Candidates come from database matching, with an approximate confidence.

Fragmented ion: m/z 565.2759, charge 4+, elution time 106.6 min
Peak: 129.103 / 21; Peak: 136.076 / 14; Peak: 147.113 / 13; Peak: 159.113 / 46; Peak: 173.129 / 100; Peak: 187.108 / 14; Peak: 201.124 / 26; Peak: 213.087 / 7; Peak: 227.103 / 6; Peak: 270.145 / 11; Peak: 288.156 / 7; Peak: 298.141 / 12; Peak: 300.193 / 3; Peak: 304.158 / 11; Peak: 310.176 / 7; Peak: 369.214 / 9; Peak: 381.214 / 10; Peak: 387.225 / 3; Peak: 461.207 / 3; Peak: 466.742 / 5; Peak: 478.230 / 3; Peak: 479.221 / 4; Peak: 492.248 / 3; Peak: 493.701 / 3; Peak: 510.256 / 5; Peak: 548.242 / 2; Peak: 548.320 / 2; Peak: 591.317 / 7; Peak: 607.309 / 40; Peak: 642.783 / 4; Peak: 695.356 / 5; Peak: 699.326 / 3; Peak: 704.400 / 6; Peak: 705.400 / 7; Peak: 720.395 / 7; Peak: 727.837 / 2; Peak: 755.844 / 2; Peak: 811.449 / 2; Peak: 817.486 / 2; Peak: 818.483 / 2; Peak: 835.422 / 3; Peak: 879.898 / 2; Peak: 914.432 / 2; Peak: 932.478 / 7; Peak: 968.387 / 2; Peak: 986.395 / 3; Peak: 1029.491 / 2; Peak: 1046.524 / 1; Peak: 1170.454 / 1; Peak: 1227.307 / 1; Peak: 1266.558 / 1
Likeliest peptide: no reliable match
Precursor neutral mass: 2257.074 Da

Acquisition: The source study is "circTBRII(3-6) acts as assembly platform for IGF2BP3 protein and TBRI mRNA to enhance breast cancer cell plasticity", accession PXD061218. Sample species: Homo sapiens. Recorded for this sample: strain: MDA-MB-231; material: cell lysate; extract: RNA pull-down with biotinylated antisense probe, on-bead tryptic digest. The protease used was trypsin. Instrument used: Orbitrap Exploris 480. Fragmentation used: HCD.